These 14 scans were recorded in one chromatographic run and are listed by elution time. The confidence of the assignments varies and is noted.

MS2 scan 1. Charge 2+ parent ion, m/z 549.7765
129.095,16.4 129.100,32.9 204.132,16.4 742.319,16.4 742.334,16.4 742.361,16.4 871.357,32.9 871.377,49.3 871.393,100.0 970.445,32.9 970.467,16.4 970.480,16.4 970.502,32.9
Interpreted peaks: 204.132 y(2), 742.334 y(8), 871.377 y(9), 970.445 y(10)
Leading candidate: KVEGYGSSSGK (90%)

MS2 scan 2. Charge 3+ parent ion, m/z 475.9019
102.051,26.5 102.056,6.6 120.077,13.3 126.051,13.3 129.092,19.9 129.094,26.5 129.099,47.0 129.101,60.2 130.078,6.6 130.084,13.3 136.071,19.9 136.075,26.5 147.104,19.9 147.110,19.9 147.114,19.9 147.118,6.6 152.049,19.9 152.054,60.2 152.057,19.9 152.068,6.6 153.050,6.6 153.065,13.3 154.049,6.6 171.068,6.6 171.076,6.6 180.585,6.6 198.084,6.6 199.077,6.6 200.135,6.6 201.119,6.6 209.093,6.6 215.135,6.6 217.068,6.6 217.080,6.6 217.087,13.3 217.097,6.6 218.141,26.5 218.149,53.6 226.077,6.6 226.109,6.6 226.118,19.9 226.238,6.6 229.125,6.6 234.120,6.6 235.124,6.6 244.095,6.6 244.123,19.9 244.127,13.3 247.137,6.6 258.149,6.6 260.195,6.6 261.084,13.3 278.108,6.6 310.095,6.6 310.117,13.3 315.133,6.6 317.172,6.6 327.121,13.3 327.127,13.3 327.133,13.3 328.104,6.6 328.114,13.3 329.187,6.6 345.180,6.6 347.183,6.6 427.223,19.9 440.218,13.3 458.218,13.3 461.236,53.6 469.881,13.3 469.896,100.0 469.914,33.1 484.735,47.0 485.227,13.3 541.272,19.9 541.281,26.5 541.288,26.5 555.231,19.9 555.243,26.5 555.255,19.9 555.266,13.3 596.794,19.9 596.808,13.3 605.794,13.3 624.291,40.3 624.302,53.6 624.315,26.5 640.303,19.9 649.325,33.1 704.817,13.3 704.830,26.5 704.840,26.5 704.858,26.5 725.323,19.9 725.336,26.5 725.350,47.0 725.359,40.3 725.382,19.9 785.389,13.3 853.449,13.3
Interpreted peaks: 147.114 y(1), 218.149 y(2), 461.236 y(4), 624.302 y(5), 725.350 y(6), 853.449 y(7), 427.223 y(7) 2+, 484.735 y(8) 2+, 541.281 y(9) 2+, 605.794 y(10) 2+, 649.325 y(11) 2+, 458.218 b(4), 640.303 b(11) 2+, 130.084 y(1)-NH3, 329.187 y(3)-H2O, 596.794 y(10)-H2O 2+, 198.084 b(2)-H2O, 327.127 b(3)-H2O, 328.114 b(3)-NH3, 440.218 b(4)-H2O, 555.243 b(5)-H2O, 469.896 parent-H2O 3+, 315.133 internal NEA, 345.180 internal DKT, 102.056 Imm-E, 136.075 Imm-Y
Leading candidate: QSELDKTYNEAK (99%)

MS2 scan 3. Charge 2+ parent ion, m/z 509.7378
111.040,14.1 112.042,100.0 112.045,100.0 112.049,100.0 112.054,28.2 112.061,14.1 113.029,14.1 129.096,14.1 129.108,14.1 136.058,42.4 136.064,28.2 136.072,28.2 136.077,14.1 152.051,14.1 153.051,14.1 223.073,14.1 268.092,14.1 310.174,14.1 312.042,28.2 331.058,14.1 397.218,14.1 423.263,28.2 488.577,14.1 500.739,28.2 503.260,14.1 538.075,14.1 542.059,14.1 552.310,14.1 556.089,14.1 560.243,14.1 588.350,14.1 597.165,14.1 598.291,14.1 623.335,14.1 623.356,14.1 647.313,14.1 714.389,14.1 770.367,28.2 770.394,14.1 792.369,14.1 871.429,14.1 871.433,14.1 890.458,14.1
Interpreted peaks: 310.174 y(2), 423.263 y(3), 552.310 y(4), 623.335 y(5), 770.367 y(6), 871.429 y(7), 136.077 Imm-Y
Leading candidate: M(ox)TM(ox)AELYK (90%)

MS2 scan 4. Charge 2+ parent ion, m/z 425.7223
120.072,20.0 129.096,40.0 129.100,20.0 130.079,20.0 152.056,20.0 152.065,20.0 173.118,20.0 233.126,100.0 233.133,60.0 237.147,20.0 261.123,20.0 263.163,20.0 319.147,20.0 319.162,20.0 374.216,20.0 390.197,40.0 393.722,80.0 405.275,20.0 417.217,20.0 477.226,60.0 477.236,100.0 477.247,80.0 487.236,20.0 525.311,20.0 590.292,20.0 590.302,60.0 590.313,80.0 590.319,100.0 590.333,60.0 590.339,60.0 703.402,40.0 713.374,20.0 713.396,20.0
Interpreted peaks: 319.162 y(3), 390.197 y(4), 477.226 y(5), 590.313 y(6), 703.402 y(7), 261.123 b(2), 374.216 b(3), 233.133 a(2), 393.722 parent-CH4SO 2+
Leading candidate: M(ox)LLSAGDK (99%)

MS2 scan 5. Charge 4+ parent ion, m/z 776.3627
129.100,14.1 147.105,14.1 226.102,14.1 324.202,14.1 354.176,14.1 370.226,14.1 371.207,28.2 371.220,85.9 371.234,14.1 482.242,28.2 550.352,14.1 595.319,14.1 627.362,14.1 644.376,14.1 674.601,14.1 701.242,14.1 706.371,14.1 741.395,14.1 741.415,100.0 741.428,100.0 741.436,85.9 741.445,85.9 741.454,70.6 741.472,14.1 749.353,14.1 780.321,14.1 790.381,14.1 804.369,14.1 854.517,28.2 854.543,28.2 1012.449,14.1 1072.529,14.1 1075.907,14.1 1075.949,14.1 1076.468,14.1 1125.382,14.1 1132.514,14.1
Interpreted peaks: 644.376 y(5), 741.428 y(6), 371.220 y(6) 2+, 854.517 y(7), 550.352 b(5), 324.202 b(6) 2+, 804.369 b(16) 2+, 371.234 y(3)-NH3, 1075.949 b(21)-H3PO4 2+, 354.176 internal PQQ, 482.242 internal PQQQ, 595.319 internal PQQQL
Leading candidate: KRPAPPAGSDDDDGDLS(ph)DDDELPQQQLK (45%); else KRPAPPAGS(ph)DDDDGDLSDDDELPQQQLK (10%); else anything else (45%)

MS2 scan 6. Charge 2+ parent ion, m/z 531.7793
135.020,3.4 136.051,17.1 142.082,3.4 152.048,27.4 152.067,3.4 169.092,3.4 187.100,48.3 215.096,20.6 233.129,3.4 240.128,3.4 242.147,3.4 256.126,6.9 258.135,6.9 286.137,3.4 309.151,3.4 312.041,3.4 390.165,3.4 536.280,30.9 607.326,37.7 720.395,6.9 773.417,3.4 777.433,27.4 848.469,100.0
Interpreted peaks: 536.280 y(4), 720.395 y(6), 286.137 b(3)
Leading candidate: DVAGLAPYEK (90%)

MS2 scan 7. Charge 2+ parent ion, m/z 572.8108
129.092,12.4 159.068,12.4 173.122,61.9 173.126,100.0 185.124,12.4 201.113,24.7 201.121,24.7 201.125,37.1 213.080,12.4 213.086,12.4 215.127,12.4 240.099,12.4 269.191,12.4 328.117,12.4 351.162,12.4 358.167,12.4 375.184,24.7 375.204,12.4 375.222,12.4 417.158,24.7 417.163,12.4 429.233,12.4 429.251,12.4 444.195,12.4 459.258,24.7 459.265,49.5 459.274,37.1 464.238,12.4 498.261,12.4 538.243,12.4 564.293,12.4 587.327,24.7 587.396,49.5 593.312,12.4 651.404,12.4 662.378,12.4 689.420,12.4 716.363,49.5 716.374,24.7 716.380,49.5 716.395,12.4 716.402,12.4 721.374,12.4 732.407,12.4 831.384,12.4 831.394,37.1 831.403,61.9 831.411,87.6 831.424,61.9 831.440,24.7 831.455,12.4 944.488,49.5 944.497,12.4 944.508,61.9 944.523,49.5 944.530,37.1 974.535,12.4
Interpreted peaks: 459.265 y(4), 587.327 y(5), 716.363 y(6), 831.394 y(7), 944.488 y(8), 201.125 b(2), 429.233 b(4), 464.238 y(8)-NH3 2+, 173.126 a(2), 564.293 parent-NH3 2+
Leading candidate: SLLDEQGNLR (99%)

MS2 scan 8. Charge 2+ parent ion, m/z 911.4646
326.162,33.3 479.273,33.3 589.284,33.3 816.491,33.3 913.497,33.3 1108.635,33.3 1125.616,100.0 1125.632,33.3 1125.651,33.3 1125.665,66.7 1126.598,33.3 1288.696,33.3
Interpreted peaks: 816.491 y(8), 1125.632 y(11), 1288.696 y(12), 913.497 y(9)-H2O
Leading candidate: YANGGAYPPDLTLISGGR (60%); else anything else (40%)

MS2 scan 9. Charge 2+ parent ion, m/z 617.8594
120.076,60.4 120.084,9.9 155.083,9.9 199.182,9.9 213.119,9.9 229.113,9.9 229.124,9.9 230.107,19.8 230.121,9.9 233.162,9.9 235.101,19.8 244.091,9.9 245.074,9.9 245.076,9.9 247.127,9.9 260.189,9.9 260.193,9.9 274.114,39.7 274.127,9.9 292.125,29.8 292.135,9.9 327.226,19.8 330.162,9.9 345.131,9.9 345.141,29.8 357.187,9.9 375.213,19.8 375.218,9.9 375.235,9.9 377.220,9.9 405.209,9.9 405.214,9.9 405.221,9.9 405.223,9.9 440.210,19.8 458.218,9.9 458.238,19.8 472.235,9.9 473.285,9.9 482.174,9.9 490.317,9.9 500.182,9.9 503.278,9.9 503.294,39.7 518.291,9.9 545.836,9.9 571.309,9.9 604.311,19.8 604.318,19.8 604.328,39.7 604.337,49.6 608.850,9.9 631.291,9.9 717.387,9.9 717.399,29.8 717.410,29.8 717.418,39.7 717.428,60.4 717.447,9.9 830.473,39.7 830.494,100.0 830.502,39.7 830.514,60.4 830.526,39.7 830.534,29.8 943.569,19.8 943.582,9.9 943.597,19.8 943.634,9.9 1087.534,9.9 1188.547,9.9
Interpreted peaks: 260.193 y(2), 375.218 y(3), 503.278 y(4), 604.328 y(5), 717.418 y(6), 830.502 y(7), 943.582 y(8), 545.836 y(9) 2+, 292.125 b(3), 405.214 b(4), 518.291 b(5), 274.114 b(3)-H2O, 377.220 a(4), 608.850 parent-H2O 2+, 120.084 Imm-F
Leading candidate: GSFLLLTQDLK (99%)

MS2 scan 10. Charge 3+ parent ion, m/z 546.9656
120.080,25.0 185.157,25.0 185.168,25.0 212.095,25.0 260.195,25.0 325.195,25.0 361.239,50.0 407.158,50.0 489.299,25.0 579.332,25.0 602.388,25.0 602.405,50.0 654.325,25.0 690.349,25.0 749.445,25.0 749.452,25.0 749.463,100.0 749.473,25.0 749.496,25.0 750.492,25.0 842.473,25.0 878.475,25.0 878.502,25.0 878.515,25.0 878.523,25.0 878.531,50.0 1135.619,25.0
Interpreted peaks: 260.195 y(2), 361.239 y(3), 489.299 y(4), 602.388 y(5), 749.452 y(6), 878.502 y(7), 1135.619 y(10), 690.349 b(7), 185.168 a(2), 407.158 internal YGAD, 120.080 Imm-F
Leading candidate: IVYGADAAEFLQTLK (99%)

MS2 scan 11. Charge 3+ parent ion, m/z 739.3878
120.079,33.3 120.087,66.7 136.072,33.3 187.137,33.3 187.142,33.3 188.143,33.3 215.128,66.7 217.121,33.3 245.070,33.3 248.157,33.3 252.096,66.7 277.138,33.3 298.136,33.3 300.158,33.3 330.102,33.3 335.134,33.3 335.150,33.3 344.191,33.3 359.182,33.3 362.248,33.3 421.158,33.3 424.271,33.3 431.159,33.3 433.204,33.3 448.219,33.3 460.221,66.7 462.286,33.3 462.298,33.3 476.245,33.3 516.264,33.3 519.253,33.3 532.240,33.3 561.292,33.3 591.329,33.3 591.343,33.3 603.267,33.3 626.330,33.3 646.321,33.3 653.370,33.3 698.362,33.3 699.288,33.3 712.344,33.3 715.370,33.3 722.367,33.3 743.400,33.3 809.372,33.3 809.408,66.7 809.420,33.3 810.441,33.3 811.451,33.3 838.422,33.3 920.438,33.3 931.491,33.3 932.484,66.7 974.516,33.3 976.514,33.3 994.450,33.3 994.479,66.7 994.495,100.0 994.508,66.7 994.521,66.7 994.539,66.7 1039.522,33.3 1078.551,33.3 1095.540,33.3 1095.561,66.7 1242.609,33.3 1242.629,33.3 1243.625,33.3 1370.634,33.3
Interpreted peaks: 248.157 y(2), 462.286 y(4), 591.329 y(5), 722.367 y(6), 809.408 y(7), 994.495 y(9), 1095.540 y(10), 1242.609 y(11), 1370.634 y(12), 974.516 b(9), 920.438 y(8)-NH3, 460.221 y(8)-H2O 2+, 712.344 y(13)-H2O 2+, 187.142 a(2), 120.079 Imm-F, 136.072 Imm-Y
Leading candidate: LTLNGYLAQFTGQSMETITK (90%)

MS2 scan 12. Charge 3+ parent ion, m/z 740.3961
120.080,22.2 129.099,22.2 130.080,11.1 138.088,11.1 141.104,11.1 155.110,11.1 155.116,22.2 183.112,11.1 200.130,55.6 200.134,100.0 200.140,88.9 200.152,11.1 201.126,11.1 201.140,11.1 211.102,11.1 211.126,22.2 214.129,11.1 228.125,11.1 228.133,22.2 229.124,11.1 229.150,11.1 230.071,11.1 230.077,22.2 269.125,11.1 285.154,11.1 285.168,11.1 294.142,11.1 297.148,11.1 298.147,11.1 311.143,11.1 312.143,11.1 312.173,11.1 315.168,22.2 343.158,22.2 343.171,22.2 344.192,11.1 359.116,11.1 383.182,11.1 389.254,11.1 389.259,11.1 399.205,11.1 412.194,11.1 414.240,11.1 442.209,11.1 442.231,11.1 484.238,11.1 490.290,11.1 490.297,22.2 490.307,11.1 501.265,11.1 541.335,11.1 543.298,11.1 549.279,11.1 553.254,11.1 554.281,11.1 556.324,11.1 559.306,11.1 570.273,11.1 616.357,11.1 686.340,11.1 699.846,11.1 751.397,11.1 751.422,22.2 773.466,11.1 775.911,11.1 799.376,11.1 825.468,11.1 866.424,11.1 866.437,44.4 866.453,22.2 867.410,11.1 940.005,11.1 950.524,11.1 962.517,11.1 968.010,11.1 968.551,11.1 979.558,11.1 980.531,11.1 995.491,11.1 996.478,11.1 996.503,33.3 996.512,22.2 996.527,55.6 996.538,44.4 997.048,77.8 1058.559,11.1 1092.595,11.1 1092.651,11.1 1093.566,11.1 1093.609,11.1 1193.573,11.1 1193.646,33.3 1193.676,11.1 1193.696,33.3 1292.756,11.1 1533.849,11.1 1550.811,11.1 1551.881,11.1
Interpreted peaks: 389.254 y(3), 490.297 y(4), 751.422 y(6), 866.437 y(7), 1092.595 y(9), 1193.646 y(10), 1550.811 y(13), 775.911 y(13) 2+, 968.010 y(17) 2+, 996.512 y(18) 2+, 228.133 b(2), 285.154 b(3), 553.254 b(6)-NH3, 200.140 a(2), 230.077 internal GGD, 343.158 internal IDN, 344.192 internal TNK, 120.080 Imm-F
Leading candidate: NIGGDLVEEVTLIDNFTNKK (90%)

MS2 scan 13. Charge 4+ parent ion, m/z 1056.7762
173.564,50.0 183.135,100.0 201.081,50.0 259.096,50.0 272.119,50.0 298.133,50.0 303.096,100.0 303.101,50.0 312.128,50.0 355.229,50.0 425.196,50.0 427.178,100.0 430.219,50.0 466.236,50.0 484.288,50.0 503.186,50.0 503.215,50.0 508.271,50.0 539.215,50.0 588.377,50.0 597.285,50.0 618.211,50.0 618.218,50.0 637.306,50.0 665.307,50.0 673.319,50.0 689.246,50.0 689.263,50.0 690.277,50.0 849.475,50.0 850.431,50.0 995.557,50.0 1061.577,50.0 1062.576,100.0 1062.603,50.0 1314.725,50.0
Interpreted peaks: 849.475 y(8), 1061.577 y(10), 303.101 b(2), 503.186 b(4), 618.211 b(5), 689.246 b(6)
Leading candidate: (ac)-MEAEDALIQEVPAEEAVAETAPTNGNTPIEPDLASGNFIK (60%); else anything else (40%)

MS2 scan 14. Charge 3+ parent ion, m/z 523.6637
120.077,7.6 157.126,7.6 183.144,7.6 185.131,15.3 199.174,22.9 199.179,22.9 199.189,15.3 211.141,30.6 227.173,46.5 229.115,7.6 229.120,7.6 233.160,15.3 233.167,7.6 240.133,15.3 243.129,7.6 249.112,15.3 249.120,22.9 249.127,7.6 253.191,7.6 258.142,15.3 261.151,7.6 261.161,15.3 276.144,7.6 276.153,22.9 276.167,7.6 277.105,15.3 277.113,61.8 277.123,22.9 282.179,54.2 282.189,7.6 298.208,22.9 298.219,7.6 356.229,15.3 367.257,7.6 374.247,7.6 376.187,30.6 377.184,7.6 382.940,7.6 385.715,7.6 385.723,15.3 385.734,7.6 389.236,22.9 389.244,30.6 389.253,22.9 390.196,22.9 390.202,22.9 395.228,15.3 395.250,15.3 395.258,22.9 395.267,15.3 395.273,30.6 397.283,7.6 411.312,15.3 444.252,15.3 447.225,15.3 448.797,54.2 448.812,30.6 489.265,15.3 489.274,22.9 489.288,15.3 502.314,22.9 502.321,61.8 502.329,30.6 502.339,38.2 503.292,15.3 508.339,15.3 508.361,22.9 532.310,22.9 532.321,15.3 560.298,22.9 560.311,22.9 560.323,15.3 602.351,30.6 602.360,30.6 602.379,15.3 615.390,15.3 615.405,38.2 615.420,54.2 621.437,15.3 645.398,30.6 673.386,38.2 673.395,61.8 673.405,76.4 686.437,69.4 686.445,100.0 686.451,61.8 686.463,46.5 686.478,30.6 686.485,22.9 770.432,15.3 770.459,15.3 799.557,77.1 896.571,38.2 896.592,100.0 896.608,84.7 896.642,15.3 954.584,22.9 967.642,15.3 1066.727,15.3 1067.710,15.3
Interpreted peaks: 276.153 y(2), 389.236 y(3), 502.321 y(4), 615.405 y(5), 686.445 y(6), 896.592 y(8), 448.797 y(8) 2+, 227.173 b(2), 374.247 b(3), 503.292 b(4), 602.351 b(5), 673.395 b(6), 770.432 b(7), 954.584 b(9), 258.142 y(2)-H2O, 356.229 b(3)-H2O, 199.179 a(2), 645.398 a(6), 282.179 internal APL, 376.187 internal FEV, 390.202 internal LFE, 395.267 internal PLAL, 447.225 internal FEVA
Leading candidate: ILFEVAPLALLIEK (99%)

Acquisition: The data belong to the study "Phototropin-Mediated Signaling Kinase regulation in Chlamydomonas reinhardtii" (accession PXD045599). Taxonomy: Chlamydomonas reinhardtii. Proteins were digested with trypsin. Instrument = TripleTOF 5600.